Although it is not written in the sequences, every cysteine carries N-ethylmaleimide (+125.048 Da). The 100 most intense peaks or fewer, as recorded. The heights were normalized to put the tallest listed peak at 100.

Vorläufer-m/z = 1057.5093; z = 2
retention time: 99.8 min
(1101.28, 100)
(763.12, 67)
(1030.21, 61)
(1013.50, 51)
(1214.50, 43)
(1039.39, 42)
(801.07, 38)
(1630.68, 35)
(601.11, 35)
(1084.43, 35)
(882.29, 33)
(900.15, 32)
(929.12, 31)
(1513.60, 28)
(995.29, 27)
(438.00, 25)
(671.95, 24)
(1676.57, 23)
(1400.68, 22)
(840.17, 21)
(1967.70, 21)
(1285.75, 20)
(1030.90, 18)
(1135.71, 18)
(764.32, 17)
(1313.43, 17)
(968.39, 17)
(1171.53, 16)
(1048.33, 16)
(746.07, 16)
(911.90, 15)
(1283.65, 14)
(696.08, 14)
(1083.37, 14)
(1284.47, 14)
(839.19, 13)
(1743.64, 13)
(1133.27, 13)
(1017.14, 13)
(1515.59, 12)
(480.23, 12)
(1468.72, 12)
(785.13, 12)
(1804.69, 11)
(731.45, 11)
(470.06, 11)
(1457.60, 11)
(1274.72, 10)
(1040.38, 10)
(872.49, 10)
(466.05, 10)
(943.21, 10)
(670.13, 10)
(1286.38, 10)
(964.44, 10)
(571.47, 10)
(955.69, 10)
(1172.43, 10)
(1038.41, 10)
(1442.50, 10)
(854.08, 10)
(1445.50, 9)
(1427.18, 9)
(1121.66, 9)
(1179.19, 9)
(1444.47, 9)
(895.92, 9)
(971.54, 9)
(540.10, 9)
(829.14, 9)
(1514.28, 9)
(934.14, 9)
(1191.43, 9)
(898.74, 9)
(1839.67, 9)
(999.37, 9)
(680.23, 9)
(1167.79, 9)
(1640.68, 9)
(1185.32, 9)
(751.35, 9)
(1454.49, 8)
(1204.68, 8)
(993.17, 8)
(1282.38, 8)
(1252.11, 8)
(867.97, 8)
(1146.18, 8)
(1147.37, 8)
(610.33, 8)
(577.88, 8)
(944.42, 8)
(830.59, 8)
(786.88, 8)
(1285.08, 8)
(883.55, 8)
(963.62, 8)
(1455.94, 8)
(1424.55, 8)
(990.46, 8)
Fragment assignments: y3 +YQK (438.00) | y4 +Y (601.11) | y5 +A (671.95) | y6 +E (801.07) | y7 +Q (929.12) | y8 +T (1030.21) | y9 +A (1101.28) | y10 +L (1214.50) | y11 +W (1400.68) | y12 +D (1515.59) | y13 +D (1630.68) | y14 +I (1743.64) | b7 (900.15) | b8 +L (1013.50) | b9 +A (1084.43) | b10 +T (1185.32) | b11 +Q (1313.43) | b12 +E (1442.50) | b13 +A (1513.60) | b14 +Y (1676.57) | b15 +Y (1839.67) | b16 +Q (1967.70) | b4-H2O (466.05) | b6-H2O (696.08) | b7-H2O (882.29) | b8-H2O (995.29) | b12-H2O (1424.55) | precursor-H2O 2+ (1048.33)
Likeliest peptide: EQIIDDWLATQEAYYQK
Chance of being right: 99%
Modified residues: none
Formula: C96H140N22O32
Share of listed intensity explained: 48%
Bond coverage: 14 of 16
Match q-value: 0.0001
Precursor neutral mass: 2113.004 Da
Order taken from the database: E1-I3

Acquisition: The enzyme used for digestion was trypsin. Instrument and fragmentation method: Orbitrap Fusion Lumos, CID. Fragments were measured at unit resolution, so match them within 0.5 m/z.